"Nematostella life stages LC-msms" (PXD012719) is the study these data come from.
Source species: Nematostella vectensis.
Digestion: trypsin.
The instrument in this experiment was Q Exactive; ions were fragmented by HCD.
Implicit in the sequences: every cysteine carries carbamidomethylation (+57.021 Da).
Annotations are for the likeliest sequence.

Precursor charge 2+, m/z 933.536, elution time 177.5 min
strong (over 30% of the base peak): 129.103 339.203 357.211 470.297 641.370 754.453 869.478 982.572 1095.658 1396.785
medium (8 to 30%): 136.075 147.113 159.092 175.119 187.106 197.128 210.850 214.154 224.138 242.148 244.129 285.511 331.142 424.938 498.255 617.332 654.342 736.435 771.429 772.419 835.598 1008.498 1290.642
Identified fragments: 129.103 -> a1+, 175.119 -> y1+, 244.129 -> b2+, 339.203 -> b3-H2O+, 357.211 -> b3+, 470.297 -> b4+, 641.370 -> y6+, 654.342 -> b6-H2O+, 754.453 -> y7+, 771.429 -> b7+, 869.478 -> y8+, 982.572 -> y9+, 1095.658 -> y10+, 1396.785 -> y13+
Candidate peptides:
  (+43.01)-LSLISDVLLDLPAQAVR: probable
Modifications: carbamylation on the N-terminus | Formula: C83H144N22O26 | Calculated monoisotopic mass: 1865.0622 Da | Explained intensity: 74% | Backbone bonds with an ion: 9 of 16 | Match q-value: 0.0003 | From protein: Tudor domain-containing protein (NEMVEDRAFT_v1g245679, A7SJJ0) | Protein's organism: Nematostella vectensis | Neutral mass: 1865.057 Da